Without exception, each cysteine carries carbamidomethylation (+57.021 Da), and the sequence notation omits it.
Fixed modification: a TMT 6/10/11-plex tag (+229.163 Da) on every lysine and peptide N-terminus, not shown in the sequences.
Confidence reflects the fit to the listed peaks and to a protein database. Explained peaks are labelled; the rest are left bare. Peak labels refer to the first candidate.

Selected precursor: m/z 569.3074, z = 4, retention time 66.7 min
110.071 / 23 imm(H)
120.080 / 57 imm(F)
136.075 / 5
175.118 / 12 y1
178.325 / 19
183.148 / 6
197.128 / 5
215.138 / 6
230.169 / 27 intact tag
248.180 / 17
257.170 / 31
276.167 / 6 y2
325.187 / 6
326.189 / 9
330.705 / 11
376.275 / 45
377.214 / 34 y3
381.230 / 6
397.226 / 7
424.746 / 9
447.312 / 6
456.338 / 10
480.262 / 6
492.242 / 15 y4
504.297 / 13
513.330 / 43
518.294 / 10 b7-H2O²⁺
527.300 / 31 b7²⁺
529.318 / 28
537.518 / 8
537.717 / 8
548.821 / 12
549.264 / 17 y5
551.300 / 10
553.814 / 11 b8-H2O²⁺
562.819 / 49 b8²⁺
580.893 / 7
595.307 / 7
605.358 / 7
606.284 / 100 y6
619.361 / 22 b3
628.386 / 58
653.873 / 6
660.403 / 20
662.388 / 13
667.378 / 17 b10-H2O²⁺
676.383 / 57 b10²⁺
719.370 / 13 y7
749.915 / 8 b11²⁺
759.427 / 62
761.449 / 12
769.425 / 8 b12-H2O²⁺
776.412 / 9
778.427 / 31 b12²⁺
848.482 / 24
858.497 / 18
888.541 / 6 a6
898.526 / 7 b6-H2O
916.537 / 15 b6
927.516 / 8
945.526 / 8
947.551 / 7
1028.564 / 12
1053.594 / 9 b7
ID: ELFSPLHALNFGIGGDTTR, probability 99%
Modified residues: only the fixed ones
Error: -0.1 ppm
Explained intensity: 49%
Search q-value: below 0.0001
Taxon: Homo sapiens
Precursor neutral mass: 2273.200 Da
Probable second peptide in the scan: ALDVMVSTFHK/3 at m/z 569.33, with 376.28 y1, 529.32 b3, 628.39 b4, 660.40 y3, 759.43 b5, 761.45 y4, 848.48 y5, 858.50 b6, 945.53 b7, 947.55 y6

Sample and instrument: Species: Homo sapiens. Experimental condition: material: cultured cells. The digest was prepared with trypsin. Acquired on Orbitrap Fusion Lumos with HCD.